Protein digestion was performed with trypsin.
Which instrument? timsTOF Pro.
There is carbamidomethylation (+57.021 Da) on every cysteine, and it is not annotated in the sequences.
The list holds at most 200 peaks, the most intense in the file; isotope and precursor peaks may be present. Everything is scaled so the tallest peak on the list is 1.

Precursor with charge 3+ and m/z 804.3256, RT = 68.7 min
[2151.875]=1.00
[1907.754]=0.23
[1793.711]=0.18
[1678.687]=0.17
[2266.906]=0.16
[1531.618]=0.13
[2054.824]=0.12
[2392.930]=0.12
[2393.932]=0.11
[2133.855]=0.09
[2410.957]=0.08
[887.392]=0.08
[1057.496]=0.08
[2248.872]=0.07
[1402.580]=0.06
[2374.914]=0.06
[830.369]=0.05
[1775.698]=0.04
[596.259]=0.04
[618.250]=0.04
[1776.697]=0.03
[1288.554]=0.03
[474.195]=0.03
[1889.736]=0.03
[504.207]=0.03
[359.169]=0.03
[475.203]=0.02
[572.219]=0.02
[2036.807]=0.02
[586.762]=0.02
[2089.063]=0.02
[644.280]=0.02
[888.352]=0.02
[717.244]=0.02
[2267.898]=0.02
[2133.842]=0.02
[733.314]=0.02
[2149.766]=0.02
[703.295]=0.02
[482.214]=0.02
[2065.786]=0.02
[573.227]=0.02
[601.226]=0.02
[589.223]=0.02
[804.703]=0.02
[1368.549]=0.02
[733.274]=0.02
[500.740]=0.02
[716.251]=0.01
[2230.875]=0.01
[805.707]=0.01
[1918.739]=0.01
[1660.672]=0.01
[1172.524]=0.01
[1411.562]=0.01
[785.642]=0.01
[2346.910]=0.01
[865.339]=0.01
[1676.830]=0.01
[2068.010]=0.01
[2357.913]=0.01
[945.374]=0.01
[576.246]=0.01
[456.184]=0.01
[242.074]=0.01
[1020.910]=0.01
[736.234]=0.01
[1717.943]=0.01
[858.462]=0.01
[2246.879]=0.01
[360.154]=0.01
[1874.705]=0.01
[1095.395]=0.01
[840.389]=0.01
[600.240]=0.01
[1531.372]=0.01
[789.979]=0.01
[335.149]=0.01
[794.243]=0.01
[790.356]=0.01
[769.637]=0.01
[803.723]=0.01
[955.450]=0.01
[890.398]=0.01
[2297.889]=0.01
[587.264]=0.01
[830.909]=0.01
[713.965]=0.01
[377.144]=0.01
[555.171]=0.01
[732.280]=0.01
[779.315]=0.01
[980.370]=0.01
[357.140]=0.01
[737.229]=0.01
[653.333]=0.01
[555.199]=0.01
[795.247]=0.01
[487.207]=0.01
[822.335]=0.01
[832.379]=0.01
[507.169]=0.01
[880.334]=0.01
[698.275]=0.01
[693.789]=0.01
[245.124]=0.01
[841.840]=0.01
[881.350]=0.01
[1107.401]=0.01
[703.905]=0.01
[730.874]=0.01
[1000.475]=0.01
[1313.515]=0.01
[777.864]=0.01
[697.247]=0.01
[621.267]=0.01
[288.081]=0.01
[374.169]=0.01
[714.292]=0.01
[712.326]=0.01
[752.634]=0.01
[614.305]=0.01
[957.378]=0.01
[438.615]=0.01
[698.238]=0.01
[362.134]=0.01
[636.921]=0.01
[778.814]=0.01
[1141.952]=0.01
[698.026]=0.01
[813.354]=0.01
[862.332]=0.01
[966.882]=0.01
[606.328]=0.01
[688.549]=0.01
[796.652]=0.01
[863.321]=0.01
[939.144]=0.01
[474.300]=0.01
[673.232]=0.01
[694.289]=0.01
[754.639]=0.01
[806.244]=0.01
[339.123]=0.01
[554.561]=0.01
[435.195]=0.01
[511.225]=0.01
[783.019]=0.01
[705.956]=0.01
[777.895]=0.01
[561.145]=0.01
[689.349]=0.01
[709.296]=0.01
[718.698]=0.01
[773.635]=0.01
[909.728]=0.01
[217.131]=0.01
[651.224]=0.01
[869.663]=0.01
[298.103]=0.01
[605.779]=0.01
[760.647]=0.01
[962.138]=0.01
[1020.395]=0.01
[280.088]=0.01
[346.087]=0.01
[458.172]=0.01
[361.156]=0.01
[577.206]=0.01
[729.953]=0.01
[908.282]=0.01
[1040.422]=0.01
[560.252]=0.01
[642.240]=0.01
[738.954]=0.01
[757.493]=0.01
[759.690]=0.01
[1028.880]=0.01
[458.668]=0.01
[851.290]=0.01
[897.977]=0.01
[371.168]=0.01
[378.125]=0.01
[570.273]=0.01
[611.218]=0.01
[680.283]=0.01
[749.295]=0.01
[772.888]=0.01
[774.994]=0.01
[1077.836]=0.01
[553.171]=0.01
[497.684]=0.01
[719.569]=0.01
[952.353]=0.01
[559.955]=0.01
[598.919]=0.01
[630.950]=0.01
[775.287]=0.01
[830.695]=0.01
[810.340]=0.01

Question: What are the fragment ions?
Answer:
- 335.149: y2 +CR
- 482.214: y3 +F
- 596.259: y4 +N
- 733.314: y5 +H
- 830.369: y6 +P
- 887.392: y7 +G
- 1000.475: y8 +L
- 500.740: y8^2
- 1057.496: y9 +G
- 1172.524: y10 +D
- 586.762: y10^2
- 644.280: y11^2 +D
- 1402.580: y12 +D
- 1531.618: y13 +E
- 1678.687: y14 +F
- 1793.711: y15 +D
- 1907.754: y16 +N
- 2054.824: y17 +F
- 2151.875: y18 +P
- 2266.906: y19 +D
- 357.140: b4
- 504.207: b5 +F
- 618.250: b6 +N
- 733.274: b7 +D
- 1660.672: y14-H2O
- 1775.698: y15-H2O
- 888.352: y15-H2O^2
- 1889.736: y16-H2O
- 945.374: y16-H2O^2
- 2036.807: y17-H2O
- 2133.855: y18-H2O
- 2248.872: y19-H2O
- 242.074: b3-H2O
- 600.240: b6-H2O
- 601.226: b6-NH3
- 716.251: b7-NH3
- 862.332: b8-H2O
- 863.321: b8-NH3
- 2410.957: prec
- 288.081: internal DDG
- 346.087: internal DDD
- 359.169: internal PFN
- 360.154: internal DPF
- 377.144: internal FND
- 474.195: internal DPFN
- 507.169: internal DFED
- 621.267: internal PFNDF
- 361.156: internal DPF isotope
- 587.264: y10^2 isotope
- 1776.697: y15-H2O isotope
- 2267.898: y19 isotope

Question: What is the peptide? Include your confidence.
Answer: GSDPFNDFEDDDGLGPHNFCR (confidence 99%)

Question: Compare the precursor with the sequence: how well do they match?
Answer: Referenced to the computed m/z of 804.3258, the error is -0.3 ppm.